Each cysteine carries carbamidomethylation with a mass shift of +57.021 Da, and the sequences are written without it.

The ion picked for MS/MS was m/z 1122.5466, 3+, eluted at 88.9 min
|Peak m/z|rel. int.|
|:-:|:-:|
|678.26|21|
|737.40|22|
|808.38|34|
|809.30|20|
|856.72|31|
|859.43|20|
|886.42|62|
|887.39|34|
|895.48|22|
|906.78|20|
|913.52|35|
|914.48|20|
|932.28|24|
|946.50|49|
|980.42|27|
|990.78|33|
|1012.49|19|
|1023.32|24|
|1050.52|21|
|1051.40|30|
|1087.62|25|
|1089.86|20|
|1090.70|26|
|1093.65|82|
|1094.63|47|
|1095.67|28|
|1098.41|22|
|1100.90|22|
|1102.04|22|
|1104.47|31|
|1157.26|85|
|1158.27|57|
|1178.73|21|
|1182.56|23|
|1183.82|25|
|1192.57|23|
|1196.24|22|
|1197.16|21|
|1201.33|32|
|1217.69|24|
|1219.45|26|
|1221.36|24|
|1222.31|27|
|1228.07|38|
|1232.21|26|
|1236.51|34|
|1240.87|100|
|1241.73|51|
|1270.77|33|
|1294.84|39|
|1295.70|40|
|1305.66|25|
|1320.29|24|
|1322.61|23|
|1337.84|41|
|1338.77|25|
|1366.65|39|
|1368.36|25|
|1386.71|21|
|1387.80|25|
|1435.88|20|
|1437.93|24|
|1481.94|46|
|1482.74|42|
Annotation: 1240.87 = y24^2+, 1093.65 = y9, 886.42 = b8, 946.50 = y8, 1094.63 = y9 isotope, 1481.94 = b29^2+, 887.39 = b8 isotope, 990.78 = y19^2+, 1368.36 = b27^2+, 1087.62 = b22^2+, 1437.93 = y13, 1192.57 = y10, 1182.56 = b11, 1386.71 = b13, 1435.88 = y27^2+, 859.43 = y7
Plausible peptides:
- GLEPVDFQPQAGFAADGVESGTVFSDINLQEK (confidence 0.90)
Error: +2.4 ppm | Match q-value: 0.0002 | Protein: CXXC motif containing zinc binding protein (Czib, Q8BHG2) | Organism: Mus musculus | Stretches of unproven order: G1-V5, D6-Q8, P9-A11, G12-F13, A14-E19, S20-T22, D26-I27, N28-L29, Q30-K32

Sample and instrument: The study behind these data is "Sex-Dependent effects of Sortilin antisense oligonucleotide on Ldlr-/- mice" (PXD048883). The sample was obtained from Mus musculus. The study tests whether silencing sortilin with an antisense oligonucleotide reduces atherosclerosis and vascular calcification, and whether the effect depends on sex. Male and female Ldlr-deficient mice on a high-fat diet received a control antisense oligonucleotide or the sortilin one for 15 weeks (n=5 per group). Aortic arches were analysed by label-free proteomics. Conditions of this sample: material: aortic arch; genotype: Ldlr knockout; medium: high-fat diet; time: 15 weeks of treatment; treatment: control antisense oligonucleotide (ASO-CT). The digest was prepared with trypsin. Data were collected with CID fragmentation on Orbitrap Fusion Lumos. Fragment tolerance: 0.5 m/z.